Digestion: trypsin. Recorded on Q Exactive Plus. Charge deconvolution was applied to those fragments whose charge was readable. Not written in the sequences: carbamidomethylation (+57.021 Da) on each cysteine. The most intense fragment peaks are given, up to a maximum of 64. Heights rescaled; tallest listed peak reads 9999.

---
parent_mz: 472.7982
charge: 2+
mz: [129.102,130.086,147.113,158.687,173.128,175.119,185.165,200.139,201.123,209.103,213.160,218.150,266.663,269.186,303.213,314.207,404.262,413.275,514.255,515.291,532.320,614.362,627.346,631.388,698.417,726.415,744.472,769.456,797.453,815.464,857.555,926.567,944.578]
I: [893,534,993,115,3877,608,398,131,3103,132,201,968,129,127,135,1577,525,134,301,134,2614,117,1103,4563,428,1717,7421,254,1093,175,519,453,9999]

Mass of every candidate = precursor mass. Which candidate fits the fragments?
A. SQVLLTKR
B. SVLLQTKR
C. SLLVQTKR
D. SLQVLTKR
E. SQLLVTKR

C. Matching the b and y ions to the spectrum gives 4 for A, 7 for B, 11 for C, 6 for D and 4 for E.

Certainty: 99%
Identified fragments: a2 (173.128), y1 (175.119), LV-CO internal (185.165), b2 (201.123), LV internal (213.160), y4^2 (266.663), y2 (303.213), b3 (314.207), y3 (404.262), b4 (413.275), y4-NH3 (515.291), y4 (532.320), y5-NH3 (614.362), y5 (631.388), y6 (744.472), y7 (857.555)